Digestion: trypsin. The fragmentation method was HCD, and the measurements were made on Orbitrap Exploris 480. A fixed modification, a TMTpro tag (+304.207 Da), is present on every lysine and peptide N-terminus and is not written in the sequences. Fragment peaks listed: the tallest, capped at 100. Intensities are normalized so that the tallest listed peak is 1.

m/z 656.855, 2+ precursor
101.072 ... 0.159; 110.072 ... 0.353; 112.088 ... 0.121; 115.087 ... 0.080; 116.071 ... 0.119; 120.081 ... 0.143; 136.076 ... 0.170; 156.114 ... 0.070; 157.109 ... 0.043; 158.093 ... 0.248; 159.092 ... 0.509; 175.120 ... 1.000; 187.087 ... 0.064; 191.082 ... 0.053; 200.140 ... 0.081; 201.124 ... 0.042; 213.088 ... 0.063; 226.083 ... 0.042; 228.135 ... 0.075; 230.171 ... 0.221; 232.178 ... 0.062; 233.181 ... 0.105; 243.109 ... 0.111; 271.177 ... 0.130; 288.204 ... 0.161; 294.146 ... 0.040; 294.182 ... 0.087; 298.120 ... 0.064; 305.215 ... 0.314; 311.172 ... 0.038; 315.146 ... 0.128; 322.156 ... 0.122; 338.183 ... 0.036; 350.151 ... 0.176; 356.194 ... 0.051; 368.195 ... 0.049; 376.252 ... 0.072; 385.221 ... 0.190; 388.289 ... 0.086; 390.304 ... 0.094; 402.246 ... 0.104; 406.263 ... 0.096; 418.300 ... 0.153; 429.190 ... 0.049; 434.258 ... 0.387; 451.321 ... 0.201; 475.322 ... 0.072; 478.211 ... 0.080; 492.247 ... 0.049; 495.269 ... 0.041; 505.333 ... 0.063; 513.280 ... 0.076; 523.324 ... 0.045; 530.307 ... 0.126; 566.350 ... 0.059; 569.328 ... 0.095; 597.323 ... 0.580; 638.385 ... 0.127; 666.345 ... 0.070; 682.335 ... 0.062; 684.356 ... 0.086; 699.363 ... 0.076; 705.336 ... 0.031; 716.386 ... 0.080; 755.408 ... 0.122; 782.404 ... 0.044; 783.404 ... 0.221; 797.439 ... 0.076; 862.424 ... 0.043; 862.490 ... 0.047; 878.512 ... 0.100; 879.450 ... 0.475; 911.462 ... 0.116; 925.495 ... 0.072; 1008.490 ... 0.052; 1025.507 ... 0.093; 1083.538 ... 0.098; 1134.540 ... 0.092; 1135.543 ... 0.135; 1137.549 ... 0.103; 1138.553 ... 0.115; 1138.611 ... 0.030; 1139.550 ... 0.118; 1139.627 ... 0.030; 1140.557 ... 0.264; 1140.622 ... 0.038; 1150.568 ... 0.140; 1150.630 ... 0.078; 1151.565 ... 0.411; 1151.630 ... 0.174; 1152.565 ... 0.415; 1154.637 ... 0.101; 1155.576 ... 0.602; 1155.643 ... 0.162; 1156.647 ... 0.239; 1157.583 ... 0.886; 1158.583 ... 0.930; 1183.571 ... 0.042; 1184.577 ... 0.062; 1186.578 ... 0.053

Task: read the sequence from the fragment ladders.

The neutral mass calculated from the precursor m/z 656.855 and charge 2+ is 1311.695 Da.

From a start of water plus a proton (19.018), the y ions read from the C-terminal end:
y1 175.120: +156.102 = R
y2 288.204: +113.084 = L/I
y3 402.246: +114.042 = N
y4 530.307: +128.061 = Q
y5 716.386: +186.079 = W
y6 879.450: +163.064 = Y
Delta (MH+ - last y): 433.25 = E with the terminal +304.21

b ions read from the N-terminal end; the starting point is a proton (1.007):
b1 434.258: +433.251 = E with the terminal +304.21
b2 597.323: +163.065 = Y
b3 783.404: +186.081 = W
b4 911.462: +128.058 = Q
b5 1025.507: +114.045 = N
Last b ion to whole peptide (MH+, less water): 269.19 = a gap (could be L/I + R, in either order)

Assigned peptide EYWQNLR, theoretical mass 1311.690 Da. The steps do not tell L from I, so the letters chosen there are not shown by the ladders.

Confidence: firm
Peak identities: 101.072 -> immonium Q, 112.088 -> immonium R-NH3, 136.076 -> immonium Y, 157.109 -> y(1)-H2O, 158.093 -> y(1)-NH3, 159.092 -> immonium W, 175.120 -> y(1), 271.177 -> y(2)-NH3, 288.204 -> y(2), 305.215 -> tag ion, 356.194 -> int. QNL, 385.221 -> y(3)-NH3, 402.246 -> y(3), 406.263 -> a(1), 429.190 -> int. WQN, 434.258 -> b(1), 478.211 -> int. YWQ, 513.280 -> y(4)-NH3, 530.307 -> y(4), 569.328 -> a(2), 597.323 -> b(2), 699.363 -> y(5)-NH3, 716.386 -> y(5), 755.408 -> a(3), 783.404 -> b(3), 862.424 -> y(6)-NH3, 879.450 -> y(6), 911.462 -> b(4), 1025.507 -> b(5)